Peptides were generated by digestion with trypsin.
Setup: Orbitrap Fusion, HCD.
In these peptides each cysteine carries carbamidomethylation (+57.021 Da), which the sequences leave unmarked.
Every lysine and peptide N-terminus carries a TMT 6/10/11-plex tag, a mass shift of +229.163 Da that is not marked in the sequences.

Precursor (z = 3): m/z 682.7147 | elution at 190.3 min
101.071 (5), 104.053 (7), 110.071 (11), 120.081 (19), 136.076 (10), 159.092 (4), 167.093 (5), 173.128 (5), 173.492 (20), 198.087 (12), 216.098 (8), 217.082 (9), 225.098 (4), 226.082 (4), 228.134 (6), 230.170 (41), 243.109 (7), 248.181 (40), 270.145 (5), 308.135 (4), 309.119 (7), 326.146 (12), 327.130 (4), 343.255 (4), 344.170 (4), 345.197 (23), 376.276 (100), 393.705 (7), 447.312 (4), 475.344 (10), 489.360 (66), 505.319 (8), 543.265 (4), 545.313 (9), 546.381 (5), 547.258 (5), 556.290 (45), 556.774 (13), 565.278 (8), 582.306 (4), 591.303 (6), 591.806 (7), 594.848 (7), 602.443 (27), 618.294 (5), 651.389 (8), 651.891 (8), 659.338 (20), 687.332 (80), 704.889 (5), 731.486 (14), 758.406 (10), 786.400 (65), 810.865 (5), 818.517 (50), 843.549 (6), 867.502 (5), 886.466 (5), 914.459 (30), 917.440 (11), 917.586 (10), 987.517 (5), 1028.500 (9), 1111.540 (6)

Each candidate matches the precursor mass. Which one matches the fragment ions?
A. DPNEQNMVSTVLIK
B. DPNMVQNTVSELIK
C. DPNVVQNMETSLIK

B
Matched b and y ions: 5 for A, 12 for B and 5 for C.

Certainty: firm
Assignments:
imm Q 101.071
imm M 104.053
internal NT-H2O 198.087
internal NT 216.098
internal SE 217.082
internal VQ 228.134
intact tag 230.170
internal QN 243.109
b1+ 345.197
y1+ 376.276
y2+ 489.360
b3+ 556.290
y3+ 602.443
a4+ 659.338
b4+ 687.332
y4+ 731.486
a5+ 758.406
b5+ 786.400
y5+ 818.517
a6+ 886.466
b6+ 914.459
y6+ 917.586
b7+ 1028.500
b8-H2O+ 1111.540